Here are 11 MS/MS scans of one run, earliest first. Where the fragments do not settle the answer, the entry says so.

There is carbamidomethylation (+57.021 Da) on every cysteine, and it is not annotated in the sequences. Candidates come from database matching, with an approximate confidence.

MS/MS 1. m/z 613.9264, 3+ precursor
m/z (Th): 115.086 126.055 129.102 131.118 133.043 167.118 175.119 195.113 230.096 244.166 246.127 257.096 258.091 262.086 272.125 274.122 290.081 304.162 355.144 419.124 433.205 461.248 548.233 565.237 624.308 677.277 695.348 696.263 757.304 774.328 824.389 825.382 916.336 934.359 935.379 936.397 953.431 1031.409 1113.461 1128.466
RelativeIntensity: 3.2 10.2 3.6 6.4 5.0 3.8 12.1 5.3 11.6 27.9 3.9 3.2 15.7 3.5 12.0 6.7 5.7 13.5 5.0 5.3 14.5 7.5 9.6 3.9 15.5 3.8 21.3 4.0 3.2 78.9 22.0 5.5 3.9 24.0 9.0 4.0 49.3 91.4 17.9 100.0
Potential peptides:
1. QHAMAMEAQESDYNSK [60%]
Ions assigned:
129.102 y1-H2O
Likely interfering peptide: ICEEAYTNAR, 2+, precursor 613.78. Ions: y1 175.119, b2 274.122, y4 461.248, y5 624.308, y6 695.348, y7 824.389, y8 953.431, y9 1113.461

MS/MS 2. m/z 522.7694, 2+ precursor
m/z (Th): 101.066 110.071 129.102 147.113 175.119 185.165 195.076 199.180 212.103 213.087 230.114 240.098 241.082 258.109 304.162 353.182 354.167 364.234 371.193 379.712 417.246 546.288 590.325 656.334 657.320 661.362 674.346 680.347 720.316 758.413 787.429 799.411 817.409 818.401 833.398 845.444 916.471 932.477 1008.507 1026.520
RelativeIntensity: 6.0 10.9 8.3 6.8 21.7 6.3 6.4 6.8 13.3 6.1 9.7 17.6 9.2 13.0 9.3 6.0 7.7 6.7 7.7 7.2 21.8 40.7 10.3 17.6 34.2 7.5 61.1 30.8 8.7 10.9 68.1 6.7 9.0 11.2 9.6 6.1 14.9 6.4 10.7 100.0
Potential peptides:
1. QEIQELER [99%]
Ions assigned:
175.119 y1
304.162 y2
417.246 y3
546.288 y4
674.346 y5
787.429 y6
916.471 y7
258.109 b2
371.193 b3
656.334 y5-H2O
657.320 y5-NH3
240.098 b2-H2O
241.082 b2-NH3
353.182 b3-H2O
354.167 b3-NH3
230.114 a2

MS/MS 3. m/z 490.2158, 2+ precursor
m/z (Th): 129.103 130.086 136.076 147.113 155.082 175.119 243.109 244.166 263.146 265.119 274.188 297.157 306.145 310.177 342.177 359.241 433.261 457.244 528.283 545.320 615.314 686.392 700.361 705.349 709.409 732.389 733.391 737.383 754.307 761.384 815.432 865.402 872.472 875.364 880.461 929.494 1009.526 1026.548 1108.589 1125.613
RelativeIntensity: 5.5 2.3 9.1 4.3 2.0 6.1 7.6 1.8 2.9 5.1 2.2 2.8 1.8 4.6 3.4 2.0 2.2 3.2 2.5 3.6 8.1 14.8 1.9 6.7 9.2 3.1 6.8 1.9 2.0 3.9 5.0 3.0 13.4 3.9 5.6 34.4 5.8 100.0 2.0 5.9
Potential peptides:
1. NCCWAIR [90%]
Ions assigned:
175.119 y1
359.241 y3
545.320 y4
705.349 y5
528.283 y4-NH3

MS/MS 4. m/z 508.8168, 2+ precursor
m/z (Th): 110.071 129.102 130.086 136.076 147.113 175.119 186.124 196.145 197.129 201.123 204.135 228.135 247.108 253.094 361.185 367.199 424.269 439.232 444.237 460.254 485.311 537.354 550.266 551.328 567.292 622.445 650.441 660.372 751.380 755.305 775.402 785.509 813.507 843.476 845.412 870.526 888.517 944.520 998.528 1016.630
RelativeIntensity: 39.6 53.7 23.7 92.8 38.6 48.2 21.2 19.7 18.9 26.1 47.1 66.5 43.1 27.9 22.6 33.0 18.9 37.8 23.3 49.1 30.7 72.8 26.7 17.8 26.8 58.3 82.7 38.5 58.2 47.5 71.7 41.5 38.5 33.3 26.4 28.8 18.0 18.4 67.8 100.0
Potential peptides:
1. RGPLIIYGK [99%]
Ions assigned:
147.113 y1
204.135 y2
367.199 y3
424.269 b4
537.354 b5
650.441 b6
813.507 b7
870.526 b8
129.102 y1-H2O
130.086 y1-NH3
186.124 y2-H2O
622.445 a6
785.509 a7
1016.630 precursor
136.076 immonium Y

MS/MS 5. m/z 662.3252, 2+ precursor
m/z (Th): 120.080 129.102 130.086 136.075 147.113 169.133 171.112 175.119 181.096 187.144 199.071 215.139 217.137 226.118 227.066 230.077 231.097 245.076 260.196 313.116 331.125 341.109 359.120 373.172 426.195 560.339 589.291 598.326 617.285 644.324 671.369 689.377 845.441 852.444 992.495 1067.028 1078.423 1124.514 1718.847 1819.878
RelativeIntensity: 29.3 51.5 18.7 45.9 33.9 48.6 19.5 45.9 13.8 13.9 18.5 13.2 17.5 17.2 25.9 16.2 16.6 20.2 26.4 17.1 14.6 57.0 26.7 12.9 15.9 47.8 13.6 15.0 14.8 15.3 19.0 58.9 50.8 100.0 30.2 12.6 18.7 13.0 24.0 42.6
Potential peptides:
1. EDNLYEGSGVLK [99%]
Ions assigned:
147.113 y1
260.196 y2
560.339 y6
689.377 y7
852.444 y8
245.076 b2
359.120 b3
129.102 y1-H2O
130.086 y1-NH3
671.369 y7-H2O
589.291 y11-NH3++
227.066 b2-H2O
341.109 b3-H2O
331.125 a3
230.077 internal DN
136.075 immonium Y

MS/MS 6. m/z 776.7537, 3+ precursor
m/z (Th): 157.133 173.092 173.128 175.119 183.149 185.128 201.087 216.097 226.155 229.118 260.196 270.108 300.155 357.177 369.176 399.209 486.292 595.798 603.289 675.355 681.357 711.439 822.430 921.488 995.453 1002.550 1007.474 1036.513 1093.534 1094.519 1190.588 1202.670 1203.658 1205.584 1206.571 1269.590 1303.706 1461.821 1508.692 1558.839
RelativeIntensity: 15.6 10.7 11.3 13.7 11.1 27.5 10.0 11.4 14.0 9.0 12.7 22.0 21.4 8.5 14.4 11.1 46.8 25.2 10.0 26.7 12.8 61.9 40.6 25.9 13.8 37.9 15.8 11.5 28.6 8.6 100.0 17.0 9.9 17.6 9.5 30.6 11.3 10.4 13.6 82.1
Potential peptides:
1. LALDASQAPSATSIYQPKPEIK [90%]
Ions assigned:
260.196 y2
486.292 y4
711.439 y6
1002.550 y8
1202.670 y10
1303.706 y11
1461.821 y13
1558.839 y14
185.128 b2
681.357 b7-H2O
157.133 a2
300.155 internal ALD
357.177 internal PSAT

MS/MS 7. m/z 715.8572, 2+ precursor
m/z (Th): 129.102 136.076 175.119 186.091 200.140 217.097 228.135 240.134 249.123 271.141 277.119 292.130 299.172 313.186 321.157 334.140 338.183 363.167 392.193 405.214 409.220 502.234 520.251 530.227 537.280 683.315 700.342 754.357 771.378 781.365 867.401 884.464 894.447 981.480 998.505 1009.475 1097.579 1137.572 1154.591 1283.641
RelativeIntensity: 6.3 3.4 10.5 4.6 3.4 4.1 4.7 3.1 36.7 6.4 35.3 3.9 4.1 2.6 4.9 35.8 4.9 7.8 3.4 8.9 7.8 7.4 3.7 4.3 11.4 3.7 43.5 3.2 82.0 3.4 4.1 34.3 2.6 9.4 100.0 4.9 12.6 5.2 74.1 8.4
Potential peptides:
1. FEGVNLAYQAYR [99%]
Ions assigned:
175.119 y1
338.183 y2
409.220 y3
537.280 y4
700.342 y5
771.378 y6
884.464 y7
998.505 y8
1097.579 y9
1154.591 y10
1283.641 y11
277.119 b2
334.140 b3
321.157 y2-NH3
392.193 y3-NH3
520.251 y4-NH3
683.315 y5-NH3
754.357 y6-NH3
981.480 y8-NH3
1137.572 y10-NH3
530.227 b5-NH3
249.123 a2
200.140 internal NL-CO
228.135 internal NL
271.141 internal GVN
292.130 internal YQ
299.172 internal NLA
363.167 internal AYQ
136.076 immonium Y

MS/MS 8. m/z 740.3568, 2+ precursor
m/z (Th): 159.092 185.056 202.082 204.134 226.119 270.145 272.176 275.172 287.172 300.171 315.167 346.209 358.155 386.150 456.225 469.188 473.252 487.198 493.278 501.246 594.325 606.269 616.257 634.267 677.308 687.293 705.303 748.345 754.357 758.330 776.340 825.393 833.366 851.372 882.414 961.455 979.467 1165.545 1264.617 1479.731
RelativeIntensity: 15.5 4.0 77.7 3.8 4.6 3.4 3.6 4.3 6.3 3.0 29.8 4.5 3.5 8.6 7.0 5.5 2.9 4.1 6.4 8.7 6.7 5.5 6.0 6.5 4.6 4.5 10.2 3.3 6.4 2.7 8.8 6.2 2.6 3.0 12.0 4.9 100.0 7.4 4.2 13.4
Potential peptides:
1. SNLWPGACTFAAGK [99%]
Ions assigned:
204.134 y2
275.172 y3
346.209 y4
493.278 y5
594.325 y6
754.357 y7
825.393 y8
882.414 y9
979.467 y10
1165.545 y11
202.082 b2
315.167 b3
501.246 b4
961.455 y10-H2O
185.056 b2-NH3
287.172 a3
473.252 a4
226.119 internal PGA
272.176 internal LW-CO
300.171 internal LW
386.150 internal PGAC
487.198 internal PGACT
634.267 internal PGACTF
159.092 immonium W

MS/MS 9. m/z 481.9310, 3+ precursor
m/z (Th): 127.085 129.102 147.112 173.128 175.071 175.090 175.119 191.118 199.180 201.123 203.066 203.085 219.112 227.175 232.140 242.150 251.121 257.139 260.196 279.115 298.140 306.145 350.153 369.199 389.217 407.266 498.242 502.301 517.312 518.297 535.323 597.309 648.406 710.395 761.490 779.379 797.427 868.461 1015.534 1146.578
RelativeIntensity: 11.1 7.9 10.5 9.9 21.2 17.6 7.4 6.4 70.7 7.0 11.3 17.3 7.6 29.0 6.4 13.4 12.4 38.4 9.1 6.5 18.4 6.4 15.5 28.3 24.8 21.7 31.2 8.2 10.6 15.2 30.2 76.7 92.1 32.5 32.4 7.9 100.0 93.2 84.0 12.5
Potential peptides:
1. LLAMFASIVEHGR [99%]
Ions assigned:
175.119 y1
232.140 y2
369.199 y3
498.242 y4
597.309 y5
710.395 y6
797.427 y7
868.461 y8
1015.534 y9
1146.578 y10
227.175 b2
199.180 a2
173.128 internal SI-CO
175.090 internal AM-CO
191.118 internal FA-CO
201.123 internal SI
203.085 internal AM
219.112 internal FA
251.121 internal MF-CO
279.115 internal MF
306.145 internal FAS
350.153 internal AMF
Likely interfering peptide: DSIIQFLK, 2+, precursor 482.28. Ions: y1 147.112, b2 203.066, y2 260.196, y3 407.266, y4 535.323, y5 648.406, y6 761.490

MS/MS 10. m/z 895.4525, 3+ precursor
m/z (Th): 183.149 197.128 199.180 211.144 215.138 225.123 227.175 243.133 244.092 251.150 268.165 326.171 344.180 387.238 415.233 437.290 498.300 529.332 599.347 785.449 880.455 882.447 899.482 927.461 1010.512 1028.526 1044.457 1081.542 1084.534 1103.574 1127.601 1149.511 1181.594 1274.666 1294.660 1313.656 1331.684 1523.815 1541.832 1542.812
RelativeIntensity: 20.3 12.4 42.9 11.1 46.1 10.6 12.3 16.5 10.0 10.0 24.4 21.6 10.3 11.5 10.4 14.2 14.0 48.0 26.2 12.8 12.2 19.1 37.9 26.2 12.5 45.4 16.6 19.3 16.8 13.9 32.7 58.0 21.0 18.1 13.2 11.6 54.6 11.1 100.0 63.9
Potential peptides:
1. LIDNDTEQDVPLGFVENSVTHLTK [90%]
Ions assigned:
498.300 y4
599.347 y5
785.449 y7
899.482 y8
1028.526 y9
1127.601 y10
1274.666 y11
1331.684 y12
1541.832 y14
227.175 b2
1044.457 b9
1010.512 y9-H2O
1523.815 y14-H2O
199.180 a2
183.149 internal PL-CO
197.128 internal VP
211.144 internal PL
215.138 internal LT
244.092 internal QD
251.150 internal HL
268.165 internal PLG
415.233 internal PLGF

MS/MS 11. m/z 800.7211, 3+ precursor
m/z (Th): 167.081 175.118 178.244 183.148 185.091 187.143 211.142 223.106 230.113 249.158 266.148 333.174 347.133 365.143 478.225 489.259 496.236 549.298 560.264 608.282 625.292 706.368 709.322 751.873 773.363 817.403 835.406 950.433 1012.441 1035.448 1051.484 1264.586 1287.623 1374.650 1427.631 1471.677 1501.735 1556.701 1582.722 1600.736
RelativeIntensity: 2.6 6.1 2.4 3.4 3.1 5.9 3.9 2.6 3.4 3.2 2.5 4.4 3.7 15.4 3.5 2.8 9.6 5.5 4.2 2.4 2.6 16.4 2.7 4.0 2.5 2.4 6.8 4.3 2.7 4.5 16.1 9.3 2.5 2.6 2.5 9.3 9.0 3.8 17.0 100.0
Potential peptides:
1. NSYIFPMPSVGGVTDEPIYADK [90%]
Ions assigned:
333.174 y3
496.236 y4
706.368 y6
835.406 y7
1051.484 y9
1264.586 y12
365.143 b3
478.225 b4
625.292 b5
950.433 b8
817.403 y7-H2O
347.133 b3-H2O
560.264 internal PIYAD

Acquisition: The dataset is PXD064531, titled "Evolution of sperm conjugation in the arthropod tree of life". Experimental condition: organism: Cuerna striata; material: spermatostyles (pooled from several males); extract: SDS-PAGE gel slice, in-gel tryptic digest; fraction: gel slice 2. Cleaved with trypsin. Instrument of acquisition: Orbitrap Fusion Lumos.